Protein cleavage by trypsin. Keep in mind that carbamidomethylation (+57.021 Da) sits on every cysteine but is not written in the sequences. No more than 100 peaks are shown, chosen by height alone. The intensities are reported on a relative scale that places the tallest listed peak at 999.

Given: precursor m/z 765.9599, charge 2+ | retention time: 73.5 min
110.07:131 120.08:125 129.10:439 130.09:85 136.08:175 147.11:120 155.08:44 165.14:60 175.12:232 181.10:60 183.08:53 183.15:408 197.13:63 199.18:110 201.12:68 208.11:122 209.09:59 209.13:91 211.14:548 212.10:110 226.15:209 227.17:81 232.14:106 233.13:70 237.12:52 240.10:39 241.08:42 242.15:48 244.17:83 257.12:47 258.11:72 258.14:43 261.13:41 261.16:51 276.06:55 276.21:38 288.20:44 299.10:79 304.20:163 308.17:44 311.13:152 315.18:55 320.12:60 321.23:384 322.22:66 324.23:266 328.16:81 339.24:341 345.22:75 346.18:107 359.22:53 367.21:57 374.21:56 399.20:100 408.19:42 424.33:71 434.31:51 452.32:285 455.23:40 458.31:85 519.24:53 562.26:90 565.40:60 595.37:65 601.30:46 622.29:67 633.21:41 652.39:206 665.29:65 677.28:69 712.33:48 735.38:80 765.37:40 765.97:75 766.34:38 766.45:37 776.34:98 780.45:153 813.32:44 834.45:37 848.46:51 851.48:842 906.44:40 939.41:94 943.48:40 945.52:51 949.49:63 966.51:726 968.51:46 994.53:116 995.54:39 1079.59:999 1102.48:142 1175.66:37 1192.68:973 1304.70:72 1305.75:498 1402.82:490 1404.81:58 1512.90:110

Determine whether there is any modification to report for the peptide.
No.

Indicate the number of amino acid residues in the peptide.
It has 14 residues.

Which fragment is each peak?
175.12 is y1 +R, 232.14 is y2 +G, 345.22 is y3 +L, 458.31 is y4 +L, 595.37 is y5 +H, 652.39 is y6 +G, 780.45 is y7 +Q, 851.48 is y8 +A, 966.51 is y9 +D, 1079.59 is y10 +I, 1192.68 is y11 +I, 1402.82 is y13 +PI, 226.15 is b2 +KP, 339.24 is b3 +I, 452.32 is b4 +I, 565.40 is b5 +I, 834.45 is y8-NH3, 949.49 is y9-NH3, 1175.66 is y11-NH3, 209.13 is b2-NH3, 321.23 is b3-H2O, 322.22 is b3-NH3, 434.31 is b4-H2O, 424.33 is a4, 183.15 is int PI-CO, 199.18 is int II-CO, 211.14 is int PI, 227.17 is int II, 257.12 is int AQG, 308.17 is int GHL, 324.23 is int PII

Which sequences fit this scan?
- KPIIIDAQGHLLGR, probability 0.99